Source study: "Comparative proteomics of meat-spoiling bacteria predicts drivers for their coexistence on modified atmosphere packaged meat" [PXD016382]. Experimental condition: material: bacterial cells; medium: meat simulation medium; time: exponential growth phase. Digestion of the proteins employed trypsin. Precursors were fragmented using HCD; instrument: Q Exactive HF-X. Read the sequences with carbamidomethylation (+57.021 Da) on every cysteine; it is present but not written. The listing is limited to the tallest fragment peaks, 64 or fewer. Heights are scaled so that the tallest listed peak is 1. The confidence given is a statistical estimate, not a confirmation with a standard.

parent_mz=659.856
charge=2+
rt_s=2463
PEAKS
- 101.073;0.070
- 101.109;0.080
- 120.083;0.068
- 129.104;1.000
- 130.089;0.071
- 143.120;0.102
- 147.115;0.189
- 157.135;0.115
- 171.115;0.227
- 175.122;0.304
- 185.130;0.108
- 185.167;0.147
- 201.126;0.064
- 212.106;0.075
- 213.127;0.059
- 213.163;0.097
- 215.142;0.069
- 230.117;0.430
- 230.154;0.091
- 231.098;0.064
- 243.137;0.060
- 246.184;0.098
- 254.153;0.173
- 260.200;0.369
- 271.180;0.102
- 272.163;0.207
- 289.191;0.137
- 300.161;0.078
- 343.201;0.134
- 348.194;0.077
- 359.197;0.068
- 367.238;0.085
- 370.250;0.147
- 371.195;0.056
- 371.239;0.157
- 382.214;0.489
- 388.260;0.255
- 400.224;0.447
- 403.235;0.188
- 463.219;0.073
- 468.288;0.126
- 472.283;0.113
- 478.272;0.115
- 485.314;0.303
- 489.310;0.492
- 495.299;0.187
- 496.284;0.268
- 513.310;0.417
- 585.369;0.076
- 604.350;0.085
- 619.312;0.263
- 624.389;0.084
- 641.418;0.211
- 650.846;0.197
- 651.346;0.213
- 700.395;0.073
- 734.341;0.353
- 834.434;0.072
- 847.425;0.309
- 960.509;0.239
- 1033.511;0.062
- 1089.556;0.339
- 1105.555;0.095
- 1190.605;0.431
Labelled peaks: {"175.122": "y1", "403.235": "y3", "619.312": "y5", "734.341": "y6", "847.425": "y7", "960.509": "y8", "1089.556": "y9", "1190.605": "y10", "230.154": "b2", "359.197": "b3", "472.283": "b4", "585.369": "b5", "700.395": "b6", "213.127": "b2-NH3", "101.109": "a1", "650.846": "p-H2O++", "651.346": "p-NH3++"}
Candidates, best first:
#1 KTELLDTDLDR (0.99)
PTMs: none
Molecular formula: C55H95N15O22
Theoretical neutral mass: 1317.6776 Da
Share of listed intensity explained: 28%
Bonds covered: 8 of 10
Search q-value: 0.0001
Organism: Carnobacterium maltaromaticum
Residues the ladder does not order: T7-D8, L9-D10